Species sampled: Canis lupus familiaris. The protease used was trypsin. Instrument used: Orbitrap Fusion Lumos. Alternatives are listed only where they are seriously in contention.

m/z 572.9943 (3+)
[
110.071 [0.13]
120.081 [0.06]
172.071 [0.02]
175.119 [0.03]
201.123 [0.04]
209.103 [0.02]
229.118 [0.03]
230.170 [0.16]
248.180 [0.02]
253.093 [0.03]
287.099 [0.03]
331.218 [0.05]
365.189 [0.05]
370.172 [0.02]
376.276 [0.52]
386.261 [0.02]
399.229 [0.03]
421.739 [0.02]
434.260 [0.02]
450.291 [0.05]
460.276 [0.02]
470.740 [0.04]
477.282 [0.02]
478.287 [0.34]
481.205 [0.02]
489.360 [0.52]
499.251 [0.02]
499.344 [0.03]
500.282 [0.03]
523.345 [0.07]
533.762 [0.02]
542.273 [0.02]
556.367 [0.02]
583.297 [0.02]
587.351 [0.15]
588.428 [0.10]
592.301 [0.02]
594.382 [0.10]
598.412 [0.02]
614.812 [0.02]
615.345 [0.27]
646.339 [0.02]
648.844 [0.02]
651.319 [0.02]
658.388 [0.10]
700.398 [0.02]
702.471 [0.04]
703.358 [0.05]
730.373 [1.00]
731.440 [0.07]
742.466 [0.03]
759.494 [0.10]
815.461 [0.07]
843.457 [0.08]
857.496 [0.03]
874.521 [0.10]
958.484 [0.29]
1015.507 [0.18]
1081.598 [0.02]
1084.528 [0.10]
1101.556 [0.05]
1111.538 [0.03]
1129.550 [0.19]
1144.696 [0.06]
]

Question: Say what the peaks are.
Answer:
m/z 376.276: y1
m/z 489.360: y2
m/z 588.428: y3
m/z 702.471: y4
m/z 759.494: y5
m/z 874.521: y6
m/z 331.218: b1
m/z 478.287: b2
m/z 615.345: b3
m/z 730.373: b4
m/z 843.457: b5
m/z 958.484: b6
m/z 1015.507: b7
m/z 1129.550: b8
m/z 614.812: b9++
m/z 742.466: y5-NH3
m/z 857.496: y6-NH3
m/z 460.276: b2-H2O
m/z 470.740: b6-H2O++
m/z 499.251: b7-H2O++
m/z 1111.538: b8-H2O
m/z 450.291: a2
m/z 587.351: a3
m/z 815.461: a5
m/z 1101.556: a8
m/z 172.071: int. GN
m/z 201.123: int. DL-CO
m/z 229.118: int. DL
m/z 253.093: int. HD
m/z 287.099: int. DGN
m/z 481.205: int. HDLD
m/z 110.071: imm(H)
m/z 120.081: imm(F)
m/z 230.170: whole tag

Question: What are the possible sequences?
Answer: [TMT6plex]-TFHDLDGNVIK[TMT6plex]
Confidence: 99%

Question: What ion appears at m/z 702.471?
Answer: At m/z 702.471: y4, corresponding to the last 4 residues (NVIK), charge 1+.

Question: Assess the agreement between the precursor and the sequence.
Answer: The calculated m/z comes out at 572.9943, for an error of -0.1 ppm.